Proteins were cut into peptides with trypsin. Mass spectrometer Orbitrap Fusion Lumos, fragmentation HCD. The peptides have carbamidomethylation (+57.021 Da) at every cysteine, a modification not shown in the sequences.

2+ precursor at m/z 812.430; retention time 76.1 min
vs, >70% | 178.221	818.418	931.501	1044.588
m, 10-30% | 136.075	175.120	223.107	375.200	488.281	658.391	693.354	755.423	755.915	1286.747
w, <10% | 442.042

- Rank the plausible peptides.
  1. SYSK[GG]LLCGLLAER [99%]

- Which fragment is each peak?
  y8 = 931.501, y9 = 1044.588, y7 = 818.418, y6 = 658.391, a2 = 223.107, y4 = 488.281, y3 = 375.200, y10 = 1286.747, b5 = 693.354, y1 = 175.120, imm. Y = 136.075

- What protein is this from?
  Macrophage migration inhibitory factor (MIF, P14174), residues 75 to 87.

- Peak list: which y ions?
  y1, y3, y4, y6, y7, y8, y9 and y10.

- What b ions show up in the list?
  b5.